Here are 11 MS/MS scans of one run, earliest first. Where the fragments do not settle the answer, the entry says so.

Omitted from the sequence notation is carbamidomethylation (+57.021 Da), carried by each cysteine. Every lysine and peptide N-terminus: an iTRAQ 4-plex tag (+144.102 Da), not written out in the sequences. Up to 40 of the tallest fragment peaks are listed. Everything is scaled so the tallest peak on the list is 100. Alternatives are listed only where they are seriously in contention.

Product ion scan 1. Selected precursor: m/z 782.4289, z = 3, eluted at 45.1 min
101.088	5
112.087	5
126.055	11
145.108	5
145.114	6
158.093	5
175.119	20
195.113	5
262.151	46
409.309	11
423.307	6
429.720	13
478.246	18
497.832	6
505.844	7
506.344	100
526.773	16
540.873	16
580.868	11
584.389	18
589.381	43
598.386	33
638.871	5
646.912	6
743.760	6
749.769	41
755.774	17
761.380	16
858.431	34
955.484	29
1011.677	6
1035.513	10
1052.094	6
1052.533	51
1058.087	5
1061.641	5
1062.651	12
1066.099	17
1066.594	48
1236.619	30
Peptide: KRKPS(ph)PSPPPPTATESR
Reliability: firm
Monoisotopic mass: 2344.2630 Da
Error: +0.8 ppm
Matched intensity: 66%
Bond coverage: 8 of 16
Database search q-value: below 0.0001
Assignments:
101.088	5	unassigned
112.087	5	R-NH3 immonium
126.055	11	unassigned
145.108	5	intact tag
145.114	6	unassigned
158.093	5	y1-NH3
175.119	20	y1
195.113	5	int. PP
262.151	46	y2
409.309	11	unassigned
423.307	6	b3++
429.720	13	y8++
478.246	18	y9++
497.832	6	unassigned
505.844	7	unassigned
506.344	100	b5-H3PO4++
526.773	16	y10++
540.873	16	unassigned
580.868	11	unassigned
584.389	18	unassigned
589.381	43	unassigned
598.386	33	b7-H3PO4++
638.871	5	unassigned
646.912	6	b8-H3PO4++
743.760	6	unassigned
749.769	41	p-H3PO4+++
755.774	17	unassigned
761.380	16	y7
858.431	34	y8
955.484	29	y9
1011.677	6	b5-H3PO4
1035.513	10	y10-NH3
1052.094	6	unassigned
1052.533	51	y10
1058.087	5	unassigned
1061.641	5	unassigned
1062.651	12	unassigned
1066.099	17	unassigned
1066.594	48	unassigned
1236.619	30	y12

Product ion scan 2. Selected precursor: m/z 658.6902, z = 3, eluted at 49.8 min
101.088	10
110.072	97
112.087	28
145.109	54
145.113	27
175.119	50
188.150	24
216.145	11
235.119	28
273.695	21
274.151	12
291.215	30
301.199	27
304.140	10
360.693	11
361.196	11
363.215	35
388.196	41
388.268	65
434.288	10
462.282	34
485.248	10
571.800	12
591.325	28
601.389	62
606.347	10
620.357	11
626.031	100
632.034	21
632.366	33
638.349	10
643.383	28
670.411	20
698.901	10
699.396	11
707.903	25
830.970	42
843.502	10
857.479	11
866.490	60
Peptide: AFVESQQKS(ph)PGKR
Reliability: firm
Monoisotopic mass: 1973.0461 Da
Error: +1.4 ppm
Matched intensity: 51%
Bond coverage: 6 of 12
Assignments:
101.088	10	unassigned
110.072	97	unassigned
112.087	28	R-NH3 immonium
145.109	54	intact tag
145.113	27	unassigned
175.119	50	y1
188.150	24	a1
216.145	11	b1
235.119	28	unassigned
273.695	21	unassigned
274.151	12	unassigned
291.215	30	unassigned
301.199	27	y4++
304.140	10	unassigned
360.693	11	unassigned
361.196	11	unassigned
363.215	35	b2
388.196	41	unassigned
388.268	65	unassigned
434.288	10	a3
462.282	34	b3
485.248	10	unassigned
571.800	12	unassigned
591.325	28	b4
601.389	62	y4
606.347	10	unassigned
620.357	11	unassigned
626.031	100	p-H3PO4+++
632.034	21	unassigned
632.366	33	unassigned
638.349	10	b9-H3PO4++
643.383	28	y9-H3PO4++
670.411	20	y5-H3PO4
698.901	10	unassigned
699.396	11	unassigned
707.903	25	y10-H3PO4++
830.970	42	y12-H3PO4++
843.502	10	unassigned
857.479	11	unassigned
866.490	60	unassigned

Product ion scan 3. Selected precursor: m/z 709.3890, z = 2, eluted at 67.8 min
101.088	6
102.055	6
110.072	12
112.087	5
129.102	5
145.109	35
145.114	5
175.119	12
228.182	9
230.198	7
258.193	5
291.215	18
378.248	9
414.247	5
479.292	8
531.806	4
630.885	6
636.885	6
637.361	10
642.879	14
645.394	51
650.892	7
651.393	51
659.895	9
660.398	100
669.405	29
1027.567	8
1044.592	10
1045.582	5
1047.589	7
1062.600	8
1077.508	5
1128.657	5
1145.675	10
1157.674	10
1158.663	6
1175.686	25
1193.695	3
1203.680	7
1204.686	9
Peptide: LSS(ph)LRASTSK
Reliability: fair
Other contenders: LS(ph)SLRASTSK [speculative]
Assignments, taking the likeliest candidate:
101.088	6	unassigned
102.055	6	unassigned
110.072	12	unassigned
112.087	5	R-NH3 immonium
129.102	5	unassigned
145.109	35	intact tag
145.114	5	unassigned
175.119	12	unassigned
228.182	9	unassigned
230.198	7	a1
258.193	5	b1
291.215	18	y1
378.248	9	y2
414.247	5	b3-H3PO4
479.292	8	y3
531.806	4	y9-H3PO4++
630.885	6	unassigned
636.885	6	unassigned
637.361	10	y5
642.879	14	unassigned
645.394	51	unassigned
650.892	7	unassigned
651.393	51	unassigned
659.895	9	unassigned
660.398	100	p-H3PO4++
669.405	29	unassigned
1027.567	8	unassigned
1044.592	10	unassigned
1045.582	5	unassigned
1047.589	7	unassigned
1062.600	8	y9-H3PO4
1077.508	5	unassigned
1128.657	5	unassigned
1145.675	10	unassigned
1157.674	10	unassigned
1158.663	6	unassigned
1175.686	25	unassigned
1193.695	3	unassigned
1203.680	7	unassigned
1204.686	9	unassigned

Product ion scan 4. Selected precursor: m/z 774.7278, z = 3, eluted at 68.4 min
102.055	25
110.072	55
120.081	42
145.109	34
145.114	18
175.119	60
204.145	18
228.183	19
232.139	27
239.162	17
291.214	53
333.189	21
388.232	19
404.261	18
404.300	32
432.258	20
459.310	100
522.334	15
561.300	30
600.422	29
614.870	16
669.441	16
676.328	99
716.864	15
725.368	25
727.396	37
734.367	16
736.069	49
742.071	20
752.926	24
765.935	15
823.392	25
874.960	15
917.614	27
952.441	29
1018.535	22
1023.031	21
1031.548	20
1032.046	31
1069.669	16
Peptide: STVEDFEANTS(ph)PTKKR
Reliability: good
Monoisotopic mass: 2321.1630 Da
Error: -0.6 ppm
Matched intensity: 50%
Bond coverage: 9 of 15
Assignments:
102.055	25	E immonium
110.072	55	unassigned
120.081	42	F immonium
145.109	34	intact tag
145.114	18	unassigned
175.119	60	y1
204.145	18	a1
228.183	19	unassigned
232.139	27	b1
239.162	17	unassigned
291.214	53	unassigned
333.189	21	b2
388.232	19	unassigned
404.261	18	a3
404.300	32	unassigned
432.258	20	b3
459.310	100	y5++
522.334	15	unassigned
561.300	30	b4
600.422	29	unassigned
614.870	16	unassigned
669.441	16	unassigned
676.328	99	b5
716.864	15	unassigned
725.368	25	unassigned
727.396	37	unassigned
734.367	16	unassigned
736.069	49	unassigned
742.071	20	p-H3PO4+++
752.926	24	unassigned
765.935	15	unassigned
823.392	25	b6
874.960	15	unassigned
917.614	27	y5
952.441	29	b7
1018.535	22	unassigned
1023.031	21	unassigned
1031.548	20	unassigned
1032.046	31	unassigned
1069.669	16	unassigned

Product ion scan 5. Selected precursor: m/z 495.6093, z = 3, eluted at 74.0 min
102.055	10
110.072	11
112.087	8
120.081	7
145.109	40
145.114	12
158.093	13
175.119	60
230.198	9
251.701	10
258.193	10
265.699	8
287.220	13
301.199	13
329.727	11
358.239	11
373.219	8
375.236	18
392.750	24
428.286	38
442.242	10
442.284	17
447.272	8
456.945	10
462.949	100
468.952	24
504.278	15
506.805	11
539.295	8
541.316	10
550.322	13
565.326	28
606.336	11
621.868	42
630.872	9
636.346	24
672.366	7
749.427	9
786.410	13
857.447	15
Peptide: LKAGGS(ph)VESLR
Reliability: firm
Monoisotopic mass: 1483.8003 Da
Error: +3.9 ppm
Matched intensity: 61%
Bond coverage: 7 of 10
Assignments:
102.055	10	E immonium
110.072	11	unassigned
112.087	8	R-NH3 immonium
120.081	7	unassigned
145.109	40	intact tag
145.114	12	unassigned
158.093	13	y1-NH3
175.119	60	y1
230.198	9	a1
251.701	10	unassigned
258.193	10	b1
265.699	8	b2++
287.220	13	unassigned
301.199	13	unassigned
329.727	11	b4++
358.239	11	b5++
373.219	8	unassigned
375.236	18	y3
392.750	24	b6-H3PO4++
428.286	38	unassigned
442.242	10	unassigned
442.284	17	b7-H3PO4++
447.272	8	unassigned
456.945	10	unassigned
462.949	100	p-H3PO4+++
468.952	24	unassigned
504.278	15	y4
506.805	11	b8-H3PO4++
539.295	8	unassigned
541.316	10	unassigned
550.322	13	b9-H3PO4++
565.326	28	y10-H3PO4++
606.336	11	unassigned
621.868	42	unassigned
630.872	9	unassigned
636.346	24	unassigned
672.366	7	y6-H3PO4
749.427	9	unassigned
786.410	13	y8-H3PO4
857.447	15	y9-H3PO4

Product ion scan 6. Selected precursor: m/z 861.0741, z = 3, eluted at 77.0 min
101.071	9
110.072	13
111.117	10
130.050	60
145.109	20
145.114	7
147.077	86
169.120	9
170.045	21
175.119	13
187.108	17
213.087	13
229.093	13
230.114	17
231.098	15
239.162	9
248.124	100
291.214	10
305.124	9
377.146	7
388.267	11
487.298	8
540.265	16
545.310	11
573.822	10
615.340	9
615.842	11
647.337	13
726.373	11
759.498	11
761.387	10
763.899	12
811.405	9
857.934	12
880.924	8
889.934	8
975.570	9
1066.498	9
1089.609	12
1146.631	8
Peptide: TLQKSENGM(ox)TGS(ph)TSSLNNVTQ
Reliability: tentative
Other contenders: TLQKSENGM(ox)TGST(ph)SSLNNVTQ [speculative]; TLQKSENGM(ox)TGSTSS(ph)LNNVTQ [speculative]; TLQKSENGM(ox)TGSTS(ph)SLNNVTQ [speculative]
Assignments, taking the likeliest candidate:
101.071	9	Q immonium
110.072	13	unassigned
111.117	10	unassigned
130.050	60	y1-NH3
145.109	20	intact tag
145.114	7	unassigned
147.077	86	y1
169.120	9	unassigned
170.045	21	unassigned
175.119	13	unassigned
187.108	17	unassigned
213.087	13	unassigned
229.093	13	int. NN
230.114	17	y2-H2O
231.098	15	y2-NH3
239.162	9	unassigned
248.124	100	y2
291.214	10	unassigned
305.124	9	unassigned
377.146	7	unassigned
388.267	11	unassigned
487.298	8	b3
540.265	16	unassigned
545.310	11	b7++
573.822	10	b8++
615.340	9	unassigned
615.842	11	unassigned
647.337	13	b9++
726.373	11	b11++
759.498	11	b4
761.387	10	unassigned
763.899	12	unassigned
811.405	9	b13-H3PO4++
857.934	12	unassigned
880.924	8	unassigned
889.934	8	unassigned
975.570	9	b6
1066.498	9	unassigned
1089.609	12	b7
1146.631	8	b8

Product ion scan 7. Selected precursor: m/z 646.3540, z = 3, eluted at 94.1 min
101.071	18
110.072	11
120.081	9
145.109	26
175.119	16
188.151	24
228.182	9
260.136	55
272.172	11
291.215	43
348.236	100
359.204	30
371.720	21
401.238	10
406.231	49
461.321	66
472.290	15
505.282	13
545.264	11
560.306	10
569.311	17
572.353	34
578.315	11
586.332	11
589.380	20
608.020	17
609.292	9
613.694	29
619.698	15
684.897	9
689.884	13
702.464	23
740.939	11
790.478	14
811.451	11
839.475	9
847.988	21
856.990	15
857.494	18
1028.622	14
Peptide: DVINRS(ph)PTQLQLGK
Reliability: firm
Monoisotopic mass: 1936.0387 Da
Error: +0.8 ppm
Matched intensity: 75%
Bond coverage: 11 of 13
Assignments:
101.071	18	Q immonium
110.072	11	unassigned
120.081	9	unassigned
145.109	26	intact tag
175.119	16	unassigned
188.151	24	unassigned
228.182	9	unassigned
260.136	55	b1
272.172	11	unassigned
291.215	43	y1
348.236	100	y2
359.204	30	b2
371.720	21	b5++
401.238	10	unassigned
406.231	49	b6-H3PO4++
461.321	66	y3
472.290	15	b3
505.282	13	b8-H3PO4++
545.264	11	b8-H2O++
560.306	10	unassigned
569.311	17	b4-NH3
572.353	34	y4-NH3
578.315	11	unassigned
586.332	11	b4
589.380	20	y4
608.020	17	unassigned
609.292	9	b9-H2O++
613.694	29	p-H3PO4+++
619.698	15	unassigned
684.897	9	unassigned
689.884	13	b11-H3PO4++
702.464	23	y5
740.939	11	y12-H3PO4++
790.478	14	y13-H3PO4++
811.451	11	b6-H3PO4
839.475	9	unassigned
847.988	21	unassigned
856.990	15	unassigned
857.494	18	unassigned
1028.622	14	y8

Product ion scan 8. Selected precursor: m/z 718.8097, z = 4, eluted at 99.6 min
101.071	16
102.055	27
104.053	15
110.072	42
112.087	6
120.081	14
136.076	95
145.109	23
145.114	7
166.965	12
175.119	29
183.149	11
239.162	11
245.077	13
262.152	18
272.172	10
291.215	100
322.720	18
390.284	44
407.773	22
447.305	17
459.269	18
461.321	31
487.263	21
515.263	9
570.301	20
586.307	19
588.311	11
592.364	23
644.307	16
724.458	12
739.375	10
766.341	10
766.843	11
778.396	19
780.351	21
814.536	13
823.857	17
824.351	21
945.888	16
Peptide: NRPGYVS(ph)EEEEDDEDYEMAVK
Reliability: good
Monoisotopic mass: 2871.2038 Da
Error: +2.1 ppm
Matched intensity: 55%
Bond coverage: 4 of 20
Assignments:
101.071	16	unassigned
102.055	27	E immonium
104.053	15	M immonium
110.072	42	unassigned
112.087	6	R-NH3 immonium
120.081	14	unassigned
136.076	95	Y immonium
145.109	23	intact tag
145.114	7	unassigned
166.965	12	unassigned
175.119	29	unassigned
183.149	11	unassigned
239.162	11	unassigned
245.077	13	int. ED
262.152	18	unassigned
272.172	10	unassigned
291.215	100	y1
322.720	18	unassigned
390.284	44	y2
407.773	22	unassigned
447.305	17	unassigned
459.269	18	unassigned
461.321	31	y3
487.263	21	unassigned
515.263	9	b8-H3PO4++
570.301	20	unassigned
586.307	19	unassigned
588.311	11	unassigned
592.364	23	y4
644.307	16	b10-H3PO4++
724.458	12	unassigned
739.375	10	unassigned
766.341	10	b12-H3PO4++
766.843	11	b12-H3PO4++ 13C
778.396	19	unassigned
780.351	21	unassigned
814.536	13	unassigned
823.857	17	b13-H3PO4++
824.351	21	b13-H3PO4++ 13C
945.888	16	b15-H3PO4++

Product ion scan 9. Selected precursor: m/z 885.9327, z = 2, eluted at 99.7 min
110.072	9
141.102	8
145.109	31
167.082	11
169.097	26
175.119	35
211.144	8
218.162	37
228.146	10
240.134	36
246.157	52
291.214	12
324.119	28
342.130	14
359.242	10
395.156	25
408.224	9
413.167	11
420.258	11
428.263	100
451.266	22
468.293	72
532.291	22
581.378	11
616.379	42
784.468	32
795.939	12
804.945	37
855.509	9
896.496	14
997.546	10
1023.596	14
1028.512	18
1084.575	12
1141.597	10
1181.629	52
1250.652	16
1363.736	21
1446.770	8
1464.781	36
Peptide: TIS(ph)PSTSNNIPLM(ox)R
Reliability: good
Monoisotopic mass: 1769.8505 Da
Error: +0.2 ppm
Matched intensity: 51%
Bond coverage: 4 of 13
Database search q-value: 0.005
Assignments:
110.072	9	unassigned
141.102	8	unassigned
145.109	31	intact tag
167.082	11	unassigned
169.097	26	unassigned
175.119	35	y1
211.144	8	unassigned
218.162	37	a1
228.146	10	unassigned
240.134	36	unassigned
246.157	52	b1
291.214	12	unassigned
324.119	28	unassigned
342.130	14	unassigned
359.242	10	b2
395.156	25	unassigned
408.224	9	unassigned
413.167	11	unassigned
420.258	11	unassigned
428.263	100	b3-H3PO4
451.266	22	unassigned
468.293	72	y4-CH4SO
532.291	22	y4
581.378	11	y5-CH4SO
616.379	42	unassigned
784.468	32	unassigned
795.939	12	unassigned
804.945	37	unassigned
855.509	9	unassigned
896.496	14	y8-CH4SO
997.546	10	y9-CH4SO
1023.596	14	unassigned
1028.512	18	b9-H3PO4
1084.575	12	y10-CH4SO
1141.597	10	b10-H3PO4
1181.629	52	y11-CH4SO
1250.652	16	unassigned
1363.736	21	unassigned
1446.770	8	unassigned
1464.781	36	unassigned

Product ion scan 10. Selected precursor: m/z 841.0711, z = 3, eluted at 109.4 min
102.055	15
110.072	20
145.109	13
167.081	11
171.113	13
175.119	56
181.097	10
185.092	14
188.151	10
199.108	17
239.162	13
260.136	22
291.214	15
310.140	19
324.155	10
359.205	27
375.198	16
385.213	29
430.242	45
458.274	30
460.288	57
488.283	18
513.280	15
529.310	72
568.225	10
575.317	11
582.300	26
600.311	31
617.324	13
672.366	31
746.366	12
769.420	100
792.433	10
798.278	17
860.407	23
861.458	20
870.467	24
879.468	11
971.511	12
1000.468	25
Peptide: DVATS(ph)PISPTENNTTPPDALTR
Reliability: fair
Other contenders: DVAT(ph)SPISPTENNTTPPDALTR [speculative]; DVATSPIS(ph)PTENNTTPPDALTR [speculative]
Assignments, taking the likeliest candidate:
102.055	15	E immonium
110.072	20	unassigned
145.109	13	intact tag
167.081	11	int. SP-H2O
171.113	13	int. VA
175.119	56	y1
181.097	10	int. PT-H2O
185.092	14	int. SP
188.151	10	unassigned
199.108	17	int. PT
239.162	13	unassigned
260.136	22	b1
291.214	15	unassigned
310.140	19	int. PPD
324.155	10	unassigned
359.205	27	b2
375.198	16	unassigned
385.213	29	y7++
430.242	45	b3
458.274	30	unassigned
460.288	57	y4
488.283	18	unassigned
513.280	15	b4-H2O
529.310	72	unassigned
568.225	10	unassigned
575.317	11	y5
582.300	26	unassigned
600.311	31	unassigned
617.324	13	unassigned
672.366	31	y6
746.366	12	unassigned
769.420	100	y7
792.433	10	unassigned
798.278	17	unassigned
860.407	23	unassigned
861.458	20	unassigned
870.467	24	y8
879.468	11	unassigned
971.511	12	y9
1000.468	25	unassigned

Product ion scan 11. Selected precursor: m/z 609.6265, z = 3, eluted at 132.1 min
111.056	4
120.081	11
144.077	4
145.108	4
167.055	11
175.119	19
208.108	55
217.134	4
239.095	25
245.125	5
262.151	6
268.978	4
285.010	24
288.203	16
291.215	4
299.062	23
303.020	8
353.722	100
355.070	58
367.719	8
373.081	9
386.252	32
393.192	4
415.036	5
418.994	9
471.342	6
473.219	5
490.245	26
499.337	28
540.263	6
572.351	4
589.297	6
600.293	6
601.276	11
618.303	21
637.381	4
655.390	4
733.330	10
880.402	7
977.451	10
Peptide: LQISS(ph)PPFDQPMSR
Reliability: fair
Other contenders: LQIS(ph)SPPFDQPMSR [speculative]
Assignments, taking the likeliest candidate:
111.056	4	unassigned
120.081	11	F immonium
144.077	4	unassigned
145.108	4	intact tag
167.055	11	unassigned
175.119	19	y1
208.108	55	unassigned
217.134	4	unassigned
239.095	25	unassigned
245.125	5	y2-NH3
262.151	6	y2
268.978	4	unassigned
285.010	24	unassigned
288.203	16	unassigned
291.215	4	unassigned
299.062	23	unassigned
303.020	8	unassigned
353.722	100	unassigned
355.070	58	unassigned
367.719	8	unassigned
373.081	9	unassigned
386.252	32	b2
393.192	4	y3
415.036	5	unassigned
418.994	9	unassigned
471.342	6	a3
473.219	5	y4-NH3
490.245	26	y4
499.337	28	b3
540.263	6	unassigned
572.351	4	unassigned
589.297	6	unassigned
600.293	6	y5-H2O
601.276	11	y5-NH3
618.303	21	y5
637.381	4	unassigned
655.390	4	b5-H3PO4
733.330	10	y6
880.402	7	y7
977.451	10	y8

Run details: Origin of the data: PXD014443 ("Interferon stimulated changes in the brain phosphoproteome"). The sample originates from Mus musculus. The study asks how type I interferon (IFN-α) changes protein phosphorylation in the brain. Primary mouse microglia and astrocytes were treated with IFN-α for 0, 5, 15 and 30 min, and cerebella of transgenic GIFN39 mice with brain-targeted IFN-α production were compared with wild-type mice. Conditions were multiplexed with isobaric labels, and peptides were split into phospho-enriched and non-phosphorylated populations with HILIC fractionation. Urea/thiourea lysis, reduction/alkylation, trypsin digestion, 4-plex iTRAQ labelling, phosphopeptide enrichment into single, multi and non-phosphorylated pools, offline HILIC fractionation (10 fractions), DDA on Q Exactive Plus. Sample details: material: primary astrocytes; extract: singly phosphorylated peptides; fraction: 2. Protein digestion was performed with trypsin.